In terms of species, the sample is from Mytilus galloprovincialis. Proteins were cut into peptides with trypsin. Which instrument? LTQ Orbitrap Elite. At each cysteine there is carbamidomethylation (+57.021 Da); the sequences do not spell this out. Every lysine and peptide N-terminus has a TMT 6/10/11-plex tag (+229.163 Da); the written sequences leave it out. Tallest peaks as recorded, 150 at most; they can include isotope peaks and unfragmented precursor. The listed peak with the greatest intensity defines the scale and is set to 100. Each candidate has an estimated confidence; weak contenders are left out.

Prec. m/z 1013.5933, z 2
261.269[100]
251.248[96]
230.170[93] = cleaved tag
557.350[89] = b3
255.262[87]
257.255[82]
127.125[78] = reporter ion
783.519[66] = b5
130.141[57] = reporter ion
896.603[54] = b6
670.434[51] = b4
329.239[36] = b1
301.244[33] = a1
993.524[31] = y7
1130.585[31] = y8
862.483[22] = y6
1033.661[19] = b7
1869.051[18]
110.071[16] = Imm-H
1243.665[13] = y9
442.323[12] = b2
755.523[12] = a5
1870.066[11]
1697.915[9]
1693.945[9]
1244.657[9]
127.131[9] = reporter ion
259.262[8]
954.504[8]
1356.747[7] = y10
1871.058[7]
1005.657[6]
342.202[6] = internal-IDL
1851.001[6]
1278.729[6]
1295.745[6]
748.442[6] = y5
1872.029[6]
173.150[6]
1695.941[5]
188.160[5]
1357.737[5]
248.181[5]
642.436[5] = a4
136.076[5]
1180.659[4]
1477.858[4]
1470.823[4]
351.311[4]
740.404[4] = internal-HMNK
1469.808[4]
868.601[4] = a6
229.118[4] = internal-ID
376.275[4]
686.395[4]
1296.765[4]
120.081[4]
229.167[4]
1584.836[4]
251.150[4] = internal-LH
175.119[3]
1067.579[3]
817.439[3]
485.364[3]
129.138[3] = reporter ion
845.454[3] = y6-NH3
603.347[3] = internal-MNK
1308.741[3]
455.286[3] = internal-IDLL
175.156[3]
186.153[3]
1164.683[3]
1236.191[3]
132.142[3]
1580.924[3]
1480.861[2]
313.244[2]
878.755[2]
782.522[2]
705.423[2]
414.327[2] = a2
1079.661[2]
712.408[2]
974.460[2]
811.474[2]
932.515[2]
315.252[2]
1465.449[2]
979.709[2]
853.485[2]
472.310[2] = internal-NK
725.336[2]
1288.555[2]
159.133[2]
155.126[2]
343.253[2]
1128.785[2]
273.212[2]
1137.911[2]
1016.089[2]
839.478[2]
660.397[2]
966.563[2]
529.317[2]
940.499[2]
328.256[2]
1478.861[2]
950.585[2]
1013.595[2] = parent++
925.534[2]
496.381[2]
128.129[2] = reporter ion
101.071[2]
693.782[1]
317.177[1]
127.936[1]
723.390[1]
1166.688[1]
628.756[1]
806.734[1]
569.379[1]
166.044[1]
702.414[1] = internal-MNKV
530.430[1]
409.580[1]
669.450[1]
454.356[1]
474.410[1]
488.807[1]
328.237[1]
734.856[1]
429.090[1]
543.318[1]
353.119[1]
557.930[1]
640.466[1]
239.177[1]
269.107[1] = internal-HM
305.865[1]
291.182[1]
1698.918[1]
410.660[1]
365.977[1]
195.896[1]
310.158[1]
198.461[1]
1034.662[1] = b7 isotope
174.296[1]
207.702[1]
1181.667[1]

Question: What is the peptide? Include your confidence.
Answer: VIDLLLHMNKVDSA [98%]

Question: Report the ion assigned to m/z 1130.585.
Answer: The ion at m/z 1130.585 is y8, corresponding to the last 8 residues (HMNKVDSA), charge 1+.